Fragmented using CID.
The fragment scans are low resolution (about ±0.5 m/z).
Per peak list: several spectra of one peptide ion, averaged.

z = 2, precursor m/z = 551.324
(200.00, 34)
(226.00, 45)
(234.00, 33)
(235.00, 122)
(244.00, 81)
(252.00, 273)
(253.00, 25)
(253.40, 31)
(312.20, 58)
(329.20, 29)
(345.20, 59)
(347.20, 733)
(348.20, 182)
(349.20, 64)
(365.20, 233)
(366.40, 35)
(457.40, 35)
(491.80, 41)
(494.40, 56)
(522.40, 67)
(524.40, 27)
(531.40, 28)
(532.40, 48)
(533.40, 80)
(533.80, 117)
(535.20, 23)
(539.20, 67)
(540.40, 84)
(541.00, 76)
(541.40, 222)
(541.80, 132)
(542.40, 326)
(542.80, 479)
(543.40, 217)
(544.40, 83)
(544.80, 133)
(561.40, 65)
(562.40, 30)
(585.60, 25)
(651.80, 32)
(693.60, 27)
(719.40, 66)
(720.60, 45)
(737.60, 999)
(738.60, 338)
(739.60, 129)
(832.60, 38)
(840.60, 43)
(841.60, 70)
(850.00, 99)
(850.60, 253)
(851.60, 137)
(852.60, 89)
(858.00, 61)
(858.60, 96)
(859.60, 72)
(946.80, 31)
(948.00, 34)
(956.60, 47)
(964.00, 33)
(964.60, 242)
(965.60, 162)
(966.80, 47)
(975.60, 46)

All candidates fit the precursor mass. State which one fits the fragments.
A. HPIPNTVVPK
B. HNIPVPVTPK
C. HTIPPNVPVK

It's B: HNIPVPVTPK. Matched b and y ions: 7 for A, 11 for B and 1 for C.

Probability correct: 99%
Fragment matches:
mz,ion
235.00,b2-17
244.00,y2
252.00,b2
345.20,y3
347.20,b3-18
365.20,b3
366.40,b3+i
524.40,y5-17
533.40,a5
541.40,y5
542.80,parent-18^2
561.40,b5
562.40,b5+i
719.40,y7-18
737.60,y7
738.60,y7+i
832.60,y8-18
840.60,b8-18
841.60,b8-17
850.60,y8
851.60,y8+i
858.60,b8
964.60,y9
965.60,y9+i